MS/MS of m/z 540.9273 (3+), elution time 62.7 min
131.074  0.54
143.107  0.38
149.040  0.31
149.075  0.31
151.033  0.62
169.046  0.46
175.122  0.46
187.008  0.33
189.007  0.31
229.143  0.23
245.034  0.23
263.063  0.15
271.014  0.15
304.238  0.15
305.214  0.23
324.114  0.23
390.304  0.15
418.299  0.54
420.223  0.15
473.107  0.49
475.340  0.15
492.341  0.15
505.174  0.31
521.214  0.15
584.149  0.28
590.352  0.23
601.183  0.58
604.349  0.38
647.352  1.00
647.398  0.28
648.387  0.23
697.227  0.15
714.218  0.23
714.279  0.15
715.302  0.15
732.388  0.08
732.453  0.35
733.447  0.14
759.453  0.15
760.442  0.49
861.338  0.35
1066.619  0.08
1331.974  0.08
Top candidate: [iTRAQ8plex]-LGDGLFLQC[Methylthio]C[Methylthio]R (0.99)
Modifications: an iTRAQ 8-plex tag on the N-terminus, methylthio (MMTS) blocking on C9 and methylthio (MMTS) blocking on C10 | Backbone bonds with an ion: 7 of 10 | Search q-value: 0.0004 | Precursor neutral mass: 1619.760 Da
Ion assignments: 175.122: y(1), 305.214: intact tag, 324.114: y(2), 390.304: a(1), 418.299: b(1), 473.107: y(3), 584.149: y(4)-NH3, 590.352: b(3), 601.183: y(4), 697.227: y(5)-NH3, 760.442: b(5), 861.338: y(6)

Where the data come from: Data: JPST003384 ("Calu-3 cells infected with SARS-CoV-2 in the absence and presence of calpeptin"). The biological material was derived from Homo sapiens. Sample details: strain: Calu-3; material: cells. Protease used: trypsin. Spectrometer: TripleTOF 5600.